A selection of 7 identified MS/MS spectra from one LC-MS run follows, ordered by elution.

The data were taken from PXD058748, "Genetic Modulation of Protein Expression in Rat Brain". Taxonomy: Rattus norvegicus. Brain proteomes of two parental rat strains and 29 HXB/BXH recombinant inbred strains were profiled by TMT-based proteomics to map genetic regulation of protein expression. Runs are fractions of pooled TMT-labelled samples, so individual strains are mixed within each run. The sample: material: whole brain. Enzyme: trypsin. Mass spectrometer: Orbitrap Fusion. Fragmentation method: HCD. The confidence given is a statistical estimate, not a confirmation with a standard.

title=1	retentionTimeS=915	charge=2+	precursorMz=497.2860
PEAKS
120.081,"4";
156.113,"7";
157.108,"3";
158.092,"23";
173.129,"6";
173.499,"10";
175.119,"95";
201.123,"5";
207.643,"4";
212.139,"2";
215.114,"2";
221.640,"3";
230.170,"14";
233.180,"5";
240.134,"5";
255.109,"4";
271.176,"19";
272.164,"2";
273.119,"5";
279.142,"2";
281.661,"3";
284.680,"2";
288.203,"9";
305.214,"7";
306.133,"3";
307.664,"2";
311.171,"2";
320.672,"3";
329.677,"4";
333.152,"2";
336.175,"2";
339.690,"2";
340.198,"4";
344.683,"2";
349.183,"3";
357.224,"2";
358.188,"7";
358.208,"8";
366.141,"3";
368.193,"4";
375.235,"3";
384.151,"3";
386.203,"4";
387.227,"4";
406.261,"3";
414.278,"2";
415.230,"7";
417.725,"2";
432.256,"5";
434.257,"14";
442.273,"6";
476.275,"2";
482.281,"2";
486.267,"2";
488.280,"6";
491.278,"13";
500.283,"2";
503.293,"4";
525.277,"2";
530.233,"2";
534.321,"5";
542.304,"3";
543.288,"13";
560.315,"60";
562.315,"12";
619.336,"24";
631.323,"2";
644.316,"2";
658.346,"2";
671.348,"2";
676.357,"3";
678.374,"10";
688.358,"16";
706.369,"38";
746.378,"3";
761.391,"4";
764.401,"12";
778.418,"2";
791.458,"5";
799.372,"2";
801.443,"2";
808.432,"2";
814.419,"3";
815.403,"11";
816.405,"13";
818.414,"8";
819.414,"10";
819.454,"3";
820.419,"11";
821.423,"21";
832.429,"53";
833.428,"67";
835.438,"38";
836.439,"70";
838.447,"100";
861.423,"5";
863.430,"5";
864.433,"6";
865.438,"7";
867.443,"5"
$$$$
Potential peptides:
1) (tmtpro)-EGAGSLR (prob. 99%)
Molecular formula: C35[13C]7H73N11[15N]2O14
Organism: Rattus norvegicus
Precursor neutral mass: 992.557 Da
What each peak is: y1 at 175.119; y6 at 560.315; b5 at 706.369; b4 at 619.336; y1-NH3 at 158.092; y2-NH3 at 271.176; b5-H2O at 688.358; b1 at 434.257; y6-NH3 at 543.288; b2 at 491.278; b3 at 562.315; a5 at 678.374; y2 at 288.203; y3-NH3 at 358.208; tag ion at 305.214; y4-NH3 at 415.230; precursor-H2O^2+ at 488.280; a3 at 534.321; y4 at 432.256; a6 at 791.458; int(GAGS) at 273.119; y5 at 503.293; a1 at 406.261; y3 at 375.235; y1-H2O at 157.108; b6 at 819.454; y6-H2O at 542.304; b6-H2O at 801.443; y3-H2O at 357.224; y5-NH3 at 486.267

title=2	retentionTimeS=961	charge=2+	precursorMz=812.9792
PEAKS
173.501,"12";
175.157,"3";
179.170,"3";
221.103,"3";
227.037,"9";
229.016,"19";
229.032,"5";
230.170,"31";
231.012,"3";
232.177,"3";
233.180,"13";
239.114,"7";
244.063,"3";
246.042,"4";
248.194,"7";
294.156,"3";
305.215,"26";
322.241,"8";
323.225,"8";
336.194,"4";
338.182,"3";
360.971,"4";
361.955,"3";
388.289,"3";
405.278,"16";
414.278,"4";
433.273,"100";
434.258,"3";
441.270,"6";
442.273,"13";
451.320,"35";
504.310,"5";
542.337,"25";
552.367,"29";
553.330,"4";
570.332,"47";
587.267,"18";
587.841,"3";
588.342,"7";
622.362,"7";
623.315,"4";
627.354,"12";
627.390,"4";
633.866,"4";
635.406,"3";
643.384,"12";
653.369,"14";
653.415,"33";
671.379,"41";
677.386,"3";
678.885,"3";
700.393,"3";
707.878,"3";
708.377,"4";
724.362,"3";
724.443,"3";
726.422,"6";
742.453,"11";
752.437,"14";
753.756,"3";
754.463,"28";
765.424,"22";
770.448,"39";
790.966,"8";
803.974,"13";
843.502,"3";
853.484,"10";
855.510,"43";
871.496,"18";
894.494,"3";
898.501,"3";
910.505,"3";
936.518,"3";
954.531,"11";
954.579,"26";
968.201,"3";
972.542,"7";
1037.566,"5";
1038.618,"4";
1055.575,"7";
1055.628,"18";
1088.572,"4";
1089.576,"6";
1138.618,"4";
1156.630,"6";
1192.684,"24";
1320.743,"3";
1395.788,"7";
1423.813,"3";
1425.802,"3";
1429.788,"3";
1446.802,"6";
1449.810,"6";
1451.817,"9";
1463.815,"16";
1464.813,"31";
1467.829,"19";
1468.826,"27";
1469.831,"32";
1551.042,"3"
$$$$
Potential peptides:
1) (tmtpro)-QHTVTTTTK(tmtpro) (prob. 99%)
Molecular formula: C58[13C]14H123N15[15N]4O22
Organism: Rattus norvegicus
Precursor neutral mass: 1623.944 Da
What each peak is: b1 at 433.273; b2 at 570.332; y5 at 855.510; b3 at 671.379; b4 at 770.448; y1 at 451.320; y3 at 653.415; y2 at 552.367; y4 at 754.463; tag ion at 305.215; y6 at 954.579; a2 at 542.337; y8 at 1192.684; y7 at 1055.628; b5 at 871.496; a1 at 405.278; b4-H2O at 752.437; b3-H2O at 653.369; precursor-H2O^2+ at 803.974; a3 at 643.384; b6-H2O at 954.531; a4 at 742.453; b5-H2O at 853.484; b6 at 972.542; int(HT) at 239.114; b7-H2O at 1055.575; b8-H2O at 1156.630; int(HT-H2O) at 221.103; y8-H2O^2+ at 587.841; int(HTV) at 338.182; a5 at 843.502; y3-H2O at 635.406

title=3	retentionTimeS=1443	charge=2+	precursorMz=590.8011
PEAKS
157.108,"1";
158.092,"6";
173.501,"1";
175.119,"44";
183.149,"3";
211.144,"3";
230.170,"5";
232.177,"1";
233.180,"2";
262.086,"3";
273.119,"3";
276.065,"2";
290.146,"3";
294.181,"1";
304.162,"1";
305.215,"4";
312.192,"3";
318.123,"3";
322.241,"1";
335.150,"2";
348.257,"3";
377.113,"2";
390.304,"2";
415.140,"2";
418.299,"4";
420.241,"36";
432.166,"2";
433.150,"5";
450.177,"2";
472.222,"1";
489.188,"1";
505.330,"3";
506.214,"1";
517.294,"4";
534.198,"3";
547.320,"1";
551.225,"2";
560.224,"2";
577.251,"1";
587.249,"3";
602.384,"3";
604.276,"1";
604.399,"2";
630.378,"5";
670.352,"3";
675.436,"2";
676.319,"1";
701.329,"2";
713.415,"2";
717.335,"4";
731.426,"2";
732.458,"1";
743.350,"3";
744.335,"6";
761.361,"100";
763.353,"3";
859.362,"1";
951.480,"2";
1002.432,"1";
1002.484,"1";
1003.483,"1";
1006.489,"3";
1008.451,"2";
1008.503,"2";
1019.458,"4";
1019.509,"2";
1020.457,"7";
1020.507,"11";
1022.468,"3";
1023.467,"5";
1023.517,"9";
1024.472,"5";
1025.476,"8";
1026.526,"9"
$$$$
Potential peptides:
1) (tmtpro)-DPLTC(cam)DR (prob. 99%)
Molecular formula: C42[13C]7H82N12[15N]2O17S
Organism: Rattus norvegicus
Precursor neutral mass: 1179.588 Da
What each peak is: y6 at 761.361; y1 at 175.119; b1 at 420.241; y6-NH3 at 744.335; y1-NH3 at 158.092; b3 at 630.378; y3-NH3 at 433.150; tag ion at 305.215; b2 at 517.294; y6-H2O at 743.350; int(PLT) at 312.192; int(TC(cam)) at 262.086; y2 at 290.146; y2-NH3 at 273.119; y4-NH3 at 534.198; int(PLTC(cam)D) at 587.249; int(PL-CO) at 183.149; int(PL) at 211.144; a3 at 602.384; b6 at 1006.489; int(TC(cam)D) at 377.113; y3-H2O at 432.166; y4 at 551.225; b4-H2O at 713.415; int(C(cam)D) at 276.065; b4 at 731.426; y3 at 450.177; y1-H2O at 157.108; int(PLT-H2O) at 294.181; int(PLTC(cam)) at 472.222
Likely interfering peptide: (tmtpro)-LSVAGNC(cam)R/2 at m/z 590.82, with y2 at 335.150; b2 at 505.330; y4 at 506.214; y5 at 577.251; b3 at 604.399; b4 at 675.436; y6 at 676.319; b5 at 732.458; y7 at 763.353

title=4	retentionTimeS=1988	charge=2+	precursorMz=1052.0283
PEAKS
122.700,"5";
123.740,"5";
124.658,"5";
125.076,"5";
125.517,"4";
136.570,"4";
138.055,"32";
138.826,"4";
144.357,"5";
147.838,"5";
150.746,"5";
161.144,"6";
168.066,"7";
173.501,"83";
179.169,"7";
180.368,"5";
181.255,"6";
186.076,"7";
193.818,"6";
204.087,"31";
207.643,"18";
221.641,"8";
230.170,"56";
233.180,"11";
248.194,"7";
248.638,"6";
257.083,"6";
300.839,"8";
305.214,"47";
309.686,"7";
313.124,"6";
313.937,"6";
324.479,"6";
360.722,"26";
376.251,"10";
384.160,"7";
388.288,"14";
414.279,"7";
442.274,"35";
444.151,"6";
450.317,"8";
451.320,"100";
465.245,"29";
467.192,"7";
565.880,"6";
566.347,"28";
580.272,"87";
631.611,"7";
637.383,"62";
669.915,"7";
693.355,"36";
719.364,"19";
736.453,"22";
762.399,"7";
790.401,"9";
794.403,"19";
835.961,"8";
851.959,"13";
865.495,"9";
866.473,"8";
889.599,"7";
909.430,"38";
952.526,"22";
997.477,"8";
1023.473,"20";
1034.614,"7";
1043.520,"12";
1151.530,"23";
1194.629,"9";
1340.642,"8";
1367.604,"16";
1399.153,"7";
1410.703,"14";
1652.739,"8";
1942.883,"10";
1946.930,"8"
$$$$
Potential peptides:
1) (tmtpro)-C(cam)DITDNQSEVADK(tmtpro) (prob. 99%)
Molecular formula: C74[13C]14H145N19[15N]4O33S
Organism: Rattus norvegicus
Precursor neutral mass: 2102.042 Da
What each peak is: y1 at 451.320; b2 at 580.272; y3 at 637.383; tag ion at 305.214; b5 at 909.430; b3 at 693.355; b1 at 465.245; y2 at 566.347; b7 at 1151.530; y4 at 736.453; y6 at 952.526; b6 at 1023.473; b4 at 794.403; b9 at 1367.604; y10 at 1410.703; precursor-NH3^2+ at 1043.520; y8 at 1194.629; y5 at 865.495; b12 at 1652.739; y11^2+ at 762.399

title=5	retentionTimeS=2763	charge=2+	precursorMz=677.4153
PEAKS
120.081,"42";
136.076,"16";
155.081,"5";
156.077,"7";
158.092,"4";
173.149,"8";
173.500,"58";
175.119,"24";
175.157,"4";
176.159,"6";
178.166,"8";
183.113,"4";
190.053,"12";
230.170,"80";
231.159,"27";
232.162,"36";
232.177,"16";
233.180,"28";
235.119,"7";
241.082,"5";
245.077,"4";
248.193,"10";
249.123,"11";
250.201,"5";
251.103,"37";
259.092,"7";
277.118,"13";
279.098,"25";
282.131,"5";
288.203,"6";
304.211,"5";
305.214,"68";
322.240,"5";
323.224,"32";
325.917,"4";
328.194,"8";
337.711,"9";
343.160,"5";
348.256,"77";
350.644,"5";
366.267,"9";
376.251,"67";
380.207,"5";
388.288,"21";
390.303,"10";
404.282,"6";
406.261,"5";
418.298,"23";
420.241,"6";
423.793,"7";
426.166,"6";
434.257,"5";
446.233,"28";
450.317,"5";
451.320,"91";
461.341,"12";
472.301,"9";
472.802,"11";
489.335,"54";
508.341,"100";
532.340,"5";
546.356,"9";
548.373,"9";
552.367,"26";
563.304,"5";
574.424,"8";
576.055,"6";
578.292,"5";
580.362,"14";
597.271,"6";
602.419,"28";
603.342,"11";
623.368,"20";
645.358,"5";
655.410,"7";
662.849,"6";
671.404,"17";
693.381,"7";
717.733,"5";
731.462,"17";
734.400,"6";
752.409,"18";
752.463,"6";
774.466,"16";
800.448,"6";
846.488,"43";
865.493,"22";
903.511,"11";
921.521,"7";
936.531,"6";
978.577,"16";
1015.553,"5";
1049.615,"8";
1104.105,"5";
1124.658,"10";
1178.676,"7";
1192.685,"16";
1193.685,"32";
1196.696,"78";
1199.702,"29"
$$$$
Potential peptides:
1) (tmtpro)-ALLEDGK(tmtpro) (prob. 99%)
Molecular formula: C48[13C]14H106N10[15N]4O18
Precursor neutral mass: 1352.816 Da
What each peak is: y2 at 508.341; y1 at 451.320; a1 at 348.256; tag ion at 305.214; b1 at 376.251; b2 at 489.335; b5 at 846.488; b3 at 602.419; y5 at 865.493; y3 at 623.368; y4 at 752.409; b4 at 731.462; y6 at 978.577; a2 at 461.341; b6 at 903.511; a3 at 574.424; y4-H2O at 734.400

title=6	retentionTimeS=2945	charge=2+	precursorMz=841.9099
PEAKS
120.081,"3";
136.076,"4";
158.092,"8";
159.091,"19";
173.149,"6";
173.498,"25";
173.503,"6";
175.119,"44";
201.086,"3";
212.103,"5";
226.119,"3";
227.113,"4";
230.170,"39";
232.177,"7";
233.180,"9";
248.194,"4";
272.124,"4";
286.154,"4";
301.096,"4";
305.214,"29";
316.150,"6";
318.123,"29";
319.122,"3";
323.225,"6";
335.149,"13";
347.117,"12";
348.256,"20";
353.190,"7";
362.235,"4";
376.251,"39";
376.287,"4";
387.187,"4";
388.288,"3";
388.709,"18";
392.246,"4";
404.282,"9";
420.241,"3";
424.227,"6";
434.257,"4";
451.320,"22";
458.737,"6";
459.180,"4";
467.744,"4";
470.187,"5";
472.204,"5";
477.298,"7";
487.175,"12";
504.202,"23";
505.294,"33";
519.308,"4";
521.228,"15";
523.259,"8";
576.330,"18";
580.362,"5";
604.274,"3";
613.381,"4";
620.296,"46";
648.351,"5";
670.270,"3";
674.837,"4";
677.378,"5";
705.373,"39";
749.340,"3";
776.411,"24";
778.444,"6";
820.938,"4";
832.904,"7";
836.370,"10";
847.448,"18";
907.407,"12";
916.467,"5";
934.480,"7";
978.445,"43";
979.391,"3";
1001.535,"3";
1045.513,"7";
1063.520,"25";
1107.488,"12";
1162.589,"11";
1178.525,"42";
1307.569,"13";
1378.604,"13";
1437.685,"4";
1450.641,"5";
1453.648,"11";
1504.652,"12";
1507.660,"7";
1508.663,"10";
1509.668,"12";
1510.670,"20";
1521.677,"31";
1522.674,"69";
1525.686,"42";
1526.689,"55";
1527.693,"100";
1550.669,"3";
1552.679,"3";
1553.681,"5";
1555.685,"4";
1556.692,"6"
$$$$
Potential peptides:
1) (tmtpro)-AEAEAASEVWC(cam)R (prob. 99%)
Molecular formula: C65[13C]7H112N18[15N]2O24S
Organism: Rattus norvegicus
Precursor neutral mass: 1681.805 Da
What each peak is: y4 at 620.296; y1 at 175.119; y8 at 978.445; y10 at 1178.525; b1 at 376.251; b4 at 705.373; b2 at 505.294; y2-NH3 at 318.123; tag ion at 305.214; b8 at 1063.520; b5 at 776.411; y3-NH3 at 504.202; a1 at 348.256; imm. W at 159.091; b3 at 576.330; b6 at 847.448; y3 at 521.228; y11 at 1307.569; y2 at 335.149; int(WC(cam)) at 347.117; y9 at 1107.488; y7 at 907.407; b9 at 1162.589; y6 at 836.370; y1-NH3 at 158.092; a2 at 477.298; b8-H2O at 1045.513; b7 at 934.480; precursor-H2O^2+ at 832.904; int(SEV) at 316.150; b7-H2O at 916.467; a4 at 677.378; int(AEA) at 272.124; int(ASEV) at 387.187; int(VW) at 286.154; int(EA) at 201.086; int(WC(cam)-CO) at 319.122; y5 at 749.340

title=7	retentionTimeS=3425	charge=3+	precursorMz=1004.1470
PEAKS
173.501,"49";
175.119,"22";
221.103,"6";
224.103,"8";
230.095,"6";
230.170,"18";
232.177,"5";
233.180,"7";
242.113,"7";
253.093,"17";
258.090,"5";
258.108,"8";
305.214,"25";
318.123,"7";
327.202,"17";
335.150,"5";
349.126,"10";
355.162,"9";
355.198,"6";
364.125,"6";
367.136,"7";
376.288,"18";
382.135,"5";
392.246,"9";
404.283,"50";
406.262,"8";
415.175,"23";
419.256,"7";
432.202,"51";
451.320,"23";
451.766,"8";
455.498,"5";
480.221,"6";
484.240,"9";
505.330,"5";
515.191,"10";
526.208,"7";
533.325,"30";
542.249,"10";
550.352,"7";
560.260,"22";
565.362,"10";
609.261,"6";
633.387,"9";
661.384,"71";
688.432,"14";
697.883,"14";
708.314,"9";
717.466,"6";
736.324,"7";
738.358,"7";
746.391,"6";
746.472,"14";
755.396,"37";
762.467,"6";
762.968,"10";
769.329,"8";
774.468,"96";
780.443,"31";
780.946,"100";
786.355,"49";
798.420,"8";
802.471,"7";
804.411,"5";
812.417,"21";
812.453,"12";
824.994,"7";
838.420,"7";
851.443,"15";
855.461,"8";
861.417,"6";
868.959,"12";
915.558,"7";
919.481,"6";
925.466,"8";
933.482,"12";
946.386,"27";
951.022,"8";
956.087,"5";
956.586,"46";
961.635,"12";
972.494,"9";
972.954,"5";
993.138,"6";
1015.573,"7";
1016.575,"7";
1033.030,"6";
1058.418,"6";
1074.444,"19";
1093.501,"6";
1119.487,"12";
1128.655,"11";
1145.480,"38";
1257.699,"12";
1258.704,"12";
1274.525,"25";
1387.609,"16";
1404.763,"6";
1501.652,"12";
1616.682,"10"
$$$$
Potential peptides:
1) (tmtpro)-VEQLPSGLEHDNLEAQC(cam)PEQPC(cam)R (prob. 99%)
Molecular formula: C119[13C]7H201N35[15N]2O44S2
Organism: Rattus norvegicus
Precursor neutral mass: 3009.419 Da
What each peak is: b4 at 774.468; b3 at 661.384; y3 at 432.202; b1 at 404.283; y6 at 786.355; y9 at 1145.480; b11^2+ at 755.396; b2 at 533.325; y7 at 946.386; tag ion at 305.214; y10 at 1274.525; y3-NH3 at 415.175; y1 at 175.119; y4 at 560.260; b12^2+ at 812.417; y8 at 1074.444; a1 at 376.288; int(HD) at 253.093; y11 at 1387.609; b10^2+ at 697.883; a4 at 746.472; y12 at 1501.652; b14^2+ at 933.482; b9 isotope at 1258.704; b9 at 1257.699; b13^2+ at 868.959; b8 at 1128.655; int(QC(cam)PE) at 515.191; y4-H2O at 542.249; y13 at 1616.682; a3 at 633.387; int(PEQ) at 355.162; int(PSGLE) at 484.240; int(EQ) at 258.108; int(PSG-H2O) at 224.103; y6-NH3 at 769.329; b7 isotope at 1016.575; b7 at 1015.573; int(HDN) at 367.136; int(PSG) at 242.113; y2-NH3 at 318.123; int(LPSG) at 355.198; int(HDNL) at 480.221; b11-H2O^2+ at 746.391; int(EHD-H2O) at 364.125; int(C(cam)P-CO) at 230.095; b16^2+ at 1033.030; int(EHD) at 382.135; int(C(cam)P) at 258.090; y2 at 335.150; a2 at 505.330